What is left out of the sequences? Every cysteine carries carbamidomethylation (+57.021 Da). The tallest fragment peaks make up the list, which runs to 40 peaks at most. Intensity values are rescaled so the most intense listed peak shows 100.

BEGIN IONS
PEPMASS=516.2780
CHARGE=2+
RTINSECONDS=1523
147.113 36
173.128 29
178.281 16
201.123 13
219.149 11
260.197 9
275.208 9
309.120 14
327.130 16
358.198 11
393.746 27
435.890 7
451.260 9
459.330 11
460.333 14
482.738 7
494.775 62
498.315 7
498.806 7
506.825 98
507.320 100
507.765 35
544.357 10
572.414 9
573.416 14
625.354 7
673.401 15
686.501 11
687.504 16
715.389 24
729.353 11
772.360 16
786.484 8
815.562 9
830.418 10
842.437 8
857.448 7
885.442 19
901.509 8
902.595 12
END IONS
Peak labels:
ion	m/z
y1	147.113
y2	260.197
y6^2	393.746
y7^2	451.260
prec-17^2	507.765
y4	544.357
y5	673.401
b6	772.360
y6	786.484
a7	857.448
b7	885.442
y7	901.509
Best match: [+43.0058]-SDLERQLK - high
Monoisotopic mass: 1030.5407 Da
Error: +0.7 ppm
Share of listed intensity explained: 26%
Stretches of unproven order: R5-Q6

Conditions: The study's record names Homo sapiens and Mus musculus. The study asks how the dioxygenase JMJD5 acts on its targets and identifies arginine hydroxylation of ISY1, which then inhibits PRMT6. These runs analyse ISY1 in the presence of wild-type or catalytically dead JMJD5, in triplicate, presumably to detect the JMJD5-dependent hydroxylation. Sample conditions: genotype: JMJD5 catalytically dead mutant. Enzyme used for proteolysis: trypsin. The measurements used Orbitrap Fusion Lumos as the mass spectrometer and HCD for fragmentation.